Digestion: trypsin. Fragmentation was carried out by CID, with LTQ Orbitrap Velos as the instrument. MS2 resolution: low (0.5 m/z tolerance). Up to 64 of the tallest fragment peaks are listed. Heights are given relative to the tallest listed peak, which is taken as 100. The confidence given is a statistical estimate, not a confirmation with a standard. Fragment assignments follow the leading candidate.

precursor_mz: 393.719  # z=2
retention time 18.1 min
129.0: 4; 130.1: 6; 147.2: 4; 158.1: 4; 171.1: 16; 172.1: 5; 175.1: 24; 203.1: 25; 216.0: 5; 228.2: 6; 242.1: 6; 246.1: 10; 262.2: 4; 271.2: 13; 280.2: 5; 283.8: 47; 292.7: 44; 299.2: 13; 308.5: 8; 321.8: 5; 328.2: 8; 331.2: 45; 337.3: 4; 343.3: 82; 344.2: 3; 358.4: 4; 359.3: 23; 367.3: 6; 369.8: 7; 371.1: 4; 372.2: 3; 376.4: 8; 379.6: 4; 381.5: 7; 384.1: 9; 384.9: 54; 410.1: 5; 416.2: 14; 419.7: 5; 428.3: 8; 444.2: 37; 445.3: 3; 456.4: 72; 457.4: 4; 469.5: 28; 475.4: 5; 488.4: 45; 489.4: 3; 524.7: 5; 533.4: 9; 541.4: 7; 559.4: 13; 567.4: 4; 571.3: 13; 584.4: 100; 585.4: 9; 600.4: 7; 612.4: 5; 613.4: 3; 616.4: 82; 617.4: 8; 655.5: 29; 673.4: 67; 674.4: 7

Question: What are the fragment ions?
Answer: [(246.1, "y2"), (343.3, "y3"), (456.4, "y4"), (584.4, "y5"), (292.7, "y5^2+"), (655.5, "y6"), (203.1, "b2"), (331.2, "b3"), (444.2, "b4"), (541.4, "b5"), (612.4, "b6"), (158.1, "y1-NH3"), (228.2, "y2-H2O"), (567.4, "y5-NH3"), (175.1, "a2 or y1"), (384.9, "p-H2O^2+"), (445.3, "b4 isotope"), (457.4, "y4 isotope"), (585.4, "y5 isotope")]

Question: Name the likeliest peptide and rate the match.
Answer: MAQIPAR
Confidence in the match: 99%

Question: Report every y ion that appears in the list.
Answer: y2, y3, y4, y5 and y6.

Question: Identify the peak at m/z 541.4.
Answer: The peak at m/z 541.4 is assigned to b5, which represents the first 5 residues (MAQIP), charge 1+.

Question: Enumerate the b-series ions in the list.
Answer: b2, b3, b4, b5 and b6.